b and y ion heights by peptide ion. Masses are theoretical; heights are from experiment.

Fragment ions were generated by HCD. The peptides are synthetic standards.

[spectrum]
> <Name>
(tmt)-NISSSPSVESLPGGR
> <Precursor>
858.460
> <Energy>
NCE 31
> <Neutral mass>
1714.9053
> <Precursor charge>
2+
m/z | Relative | label
175.119 | 0.210 | y1
289.162 | 0.020 | y3
344.213 | 0.830 | b1
386.215 | 0.780 | y4
457.297 | 0.720 | b2
499.299 | 0.110 | y5
544.329 | 0.440 | b3
586.331 | 0.610 | y6
631.361 | 0.320 | b4
715.373 | 0.140 | y7
718.393 | 0.640 | b5
814.442 | 0.080 | y8
901.474 | 0.070 | y9
902.478 | 0.140 | b7
998.527 | 0.660 | y10
1001.547 | 0.180 | b8
1085.559 | 0.310 | y11
1130.589 | 0.440 | b9
1172.591 | 0.330 | y12
1217.621 | 0.250 | b10
1259.623 | 1.000 | y13
1330.705 | 0.500 | b11
1372.707 | 0.390 | y14

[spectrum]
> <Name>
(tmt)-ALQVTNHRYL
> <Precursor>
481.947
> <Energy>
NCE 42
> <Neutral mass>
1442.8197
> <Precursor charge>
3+
m/z | Relative | label
132.102 | 0.020 | y1
294.666 | 0.050 | y4++
295.165 | 0.030 | y2
301.207 | 0.800 | b1
351.688 | 0.010 | y5++
414.291 | 1.000 | b2
451.266 | 0.130 | y3
542.350 | 0.750 | b3
588.325 | 0.180 | y4
641.418 | 0.080 | b4
702.368 | 0.170 | y5
803.416 | 0.190 | y6
902.484 | 0.030 | y7

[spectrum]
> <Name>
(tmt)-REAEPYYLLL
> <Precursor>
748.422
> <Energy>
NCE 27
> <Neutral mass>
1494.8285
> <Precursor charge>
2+
m/z | Relative | label
245.186 | 0.120 | y2
358.270 | 0.010 | y3
488.258 | 0.040 | b6++
569.790 | 0.340 | b7++
626.332 | 1.000 | b8++
682.874 | 0.950 | b9++
715.394 | 0.080 | b4
781.449 | 0.030 | y6
975.510 | 0.030 | b6
1138.573 | 0.050 | b7
1251.657 | 0.070 | b8

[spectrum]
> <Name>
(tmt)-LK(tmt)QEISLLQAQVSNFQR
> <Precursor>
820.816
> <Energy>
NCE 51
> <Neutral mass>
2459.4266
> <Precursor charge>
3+
m/z | Relative | label
175.119 | 0.380 | y1
303.178 | 0.070 | y2
343.254 | 0.240 | b1
350.760 | 0.140 | b2++
414.789 | 0.240 | b3++
450.246 | 0.070 | y3
479.310 | 1.000 | b4++
535.852 | 0.270 | b5++
564.289 | 0.040 | y4
579.368 | 0.430 | b6++
635.910 | 0.100 | b7++
651.321 | 0.110 | y5
692.452 | 0.030 | b8++
700.512 | 0.080 | b2
750.389 | 0.060 | y6
756.482 | 0.020 | b9++
828.571 | 0.070 | b3
878.448 | 0.030 | y7
949.485 | 0.050 | y8
957.613 | 0.120 | b4
1070.697 | 0.030 | b5
1077.544 | 0.020 | y9
1157.729 | 0.040 | b6
1190.628 | 0.010 | y10

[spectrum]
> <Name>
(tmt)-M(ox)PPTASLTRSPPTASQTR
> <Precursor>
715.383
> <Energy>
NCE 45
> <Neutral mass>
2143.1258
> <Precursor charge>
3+
m/z | Relative | label
175.119 | 0.800 | y1
276.167 | 0.120 | y2
377.206 | 0.300 | b1
380.701 | 0.060 | y7++
404.225 | 0.070 | y3
429.227 | 0.080 | y8++
491.257 | 0.120 | y4
550.794 | 0.050 | y10++
562.294 | 0.150 | y5
601.318 | 0.040 | y11++
644.350 | 0.020 | b10++
657.860 | 0.060 | y12++
663.342 | 0.140 | y6
672.359 | 0.040 | b4
701.376 | 0.110 | y13++
736.894 | 0.160 | y14++
743.396 | 0.140 | b5
760.395 | 0.470 | y7
787.418 | 0.080 | y15++
791.927 | 0.030 | b13++
827.445 | 0.070 | b14++
830.428 | 0.070 | b6
835.945 | 0.190 | y16++
857.448 | 1.000 | y8
884.471 | 0.410 | y17++
944.480 | 0.530 | y9
1384.746 | 0.100 | b11
1653.883 | 0.060 | b14

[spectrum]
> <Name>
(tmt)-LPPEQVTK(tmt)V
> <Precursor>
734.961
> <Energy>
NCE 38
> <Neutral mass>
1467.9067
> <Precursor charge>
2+
m/z | Relative | label
343.254 | 0.870 | b1
440.307 | 0.070 | b2
475.344 | 0.100 | y2
515.311 | 0.110 | y7++
563.837 | 1.000 | y8++
576.392 | 0.220 | y3
666.402 | 0.030 | b4
675.460 | 0.110 | y4
676.421 | 0.040 | b8++
794.461 | 0.030 | b5
803.519 | 0.120 | y5
893.529 | 0.030 | b6
932.561 | 0.070 | y6
1029.614 | 0.190 | y7
1126.667 | 0.710 | y8

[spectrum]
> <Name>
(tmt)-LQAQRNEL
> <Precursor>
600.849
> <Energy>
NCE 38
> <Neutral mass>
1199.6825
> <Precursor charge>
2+
m/z | Relative | label
132.102 | 0.110 | y1
343.254 | 0.930 | b1
375.187 | 0.050 | y3
413.758 | 0.790 | b5++
470.780 | 0.360 | b6++
471.313 | 1.000 | b2
531.289 | 0.180 | y4
535.301 | 0.890 | b7++
542.350 | 0.870 | b3
659.347 | 0.140 | y5
670.409 | 0.730 | b4
730.384 | 0.310 | y6
826.510 | 0.030 | b5
858.443 | 0.630 | y7

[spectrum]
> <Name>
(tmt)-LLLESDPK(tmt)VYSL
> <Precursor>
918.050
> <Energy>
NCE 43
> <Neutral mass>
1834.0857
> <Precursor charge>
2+
m/z | Relative | label
219.134 | 0.020 | y2
343.254 | 1.000 | b1
456.338 | 0.680 | b2
569.422 | 0.260 | b3
677.921 | 0.110 | b8++
698.465 | 0.200 | b4
727.455 | 0.030 | b9++
785.497 | 0.060 | b5
808.987 | 0.020 | b10++
838.524 | 0.040 | y5
900.524 | 0.420 | b6
935.576 | 0.340 | y6
1050.603 | 0.010 | y7
1137.635 | 0.010 | y8
1266.678 | 0.010 | y9

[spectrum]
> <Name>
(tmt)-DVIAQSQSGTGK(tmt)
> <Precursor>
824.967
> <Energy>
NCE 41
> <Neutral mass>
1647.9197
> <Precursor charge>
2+
m/z | Relative | label
345.197 | 1.000 | b1
376.276 | 0.190 | y1
433.297 | 0.260 | y2
444.266 | 0.920 | b2
534.345 | 0.100 | y3
557.350 | 0.670 | b3
591.366 | 0.240 | y4
628.387 | 0.450 | b4
678.398 | 0.340 | y5
756.445 | 0.250 | b5
806.457 | 0.130 | y6
843.477 | 0.110 | b6
893.489 | 0.310 | y7
971.536 | 0.070 | b7
1021.548 | 0.180 | y8
1058.568 | 0.040 | b8
1092.585 | 0.260 | y9
1115.589 | 0.040 | b9
1205.669 | 0.090 | y10
1216.637 | 0.030 | b10
1304.737 | 0.050 | y11

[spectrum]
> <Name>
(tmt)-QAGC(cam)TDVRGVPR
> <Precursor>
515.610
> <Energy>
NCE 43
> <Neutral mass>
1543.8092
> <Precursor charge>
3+
m/z | Relative | label
175.119 | 0.110 | y1
272.172 | 0.090 | y2
292.685 | 0.030 | y5++
342.219 | 1.000 | y6++
358.229 | 0.150 | b1
371.240 | 0.020 | y3
428.262 | 0.190 | y4
429.266 | 0.110 | b2
486.287 | 0.090 | b3
558.783 | 0.010 | y10++
559.285 | 0.030 | b8++
587.795 | 0.030 | b9++
594.301 | 0.020 | y11++
646.318 | 0.030 | b4
683.431 | 0.010 | y6
685.856 | 0.010 | b11++
747.366 | 0.010 | b5
862.393 | 0.100 | b6

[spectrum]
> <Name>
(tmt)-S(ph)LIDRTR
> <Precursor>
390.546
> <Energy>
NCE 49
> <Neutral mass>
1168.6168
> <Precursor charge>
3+
m/z | Relative | label
175.119 | 1.000 | y1
216.638 | 0.610 | y3++
274.151 | 0.090 | y4++
276.167 | 0.590 | y2
330.693 | 0.170 | y5++
387.235 | 0.050 | y6++
397.169 | 0.120 | b1
432.268 | 0.030 | y3
547.295 | 0.020 | y4
660.379 | 0.010 | y5

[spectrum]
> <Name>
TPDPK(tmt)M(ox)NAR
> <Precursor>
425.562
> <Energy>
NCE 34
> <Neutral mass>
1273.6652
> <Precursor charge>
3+
m/z | Relative | label
175.119 | 0.092 | y1
199.108 | 0.069 | b2
246.156 | 0.023 | y2
314.135 | 0.069 | b3
360.199 | 0.034 | y3
432.750 | 0.057 | y5++
481.276 | 1.000 | y6++
507.234 | 0.023 | y4
515.265 | 0.034 | b7++
538.790 | 0.299 | y7++
587.316 | 0.138 | y8++

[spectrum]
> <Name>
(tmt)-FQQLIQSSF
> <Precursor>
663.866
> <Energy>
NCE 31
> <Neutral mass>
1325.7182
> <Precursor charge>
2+
m/z | Relative | label
166.086 | 0.160 | y1
253.118 | 0.140 | y2
340.150 | 0.030 | y3
377.239 | 0.030 | b1
468.209 | 0.030 | y4
505.297 | 0.080 | b2
633.356 | 0.560 | b3
746.440 | 1.000 | b4
859.524 | 0.780 | b5
987.582 | 0.300 | b6
1074.615 | 0.080 | b7

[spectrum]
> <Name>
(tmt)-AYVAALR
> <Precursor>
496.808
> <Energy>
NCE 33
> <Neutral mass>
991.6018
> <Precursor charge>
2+
m/z | Relative | label
175.119 | 1.000 | y1
288.203 | 0.030 | y2
301.207 | 0.210 | b1
359.240 | 0.020 | y3
430.277 | 0.050 | y4
464.271 | 0.120 | b2
529.346 | 0.050 | y5
563.339 | 0.130 | b3
634.376 | 0.220 | b4
692.409 | 0.090 | y6
705.413 | 0.350 | b5
818.497 | 0.100 | b6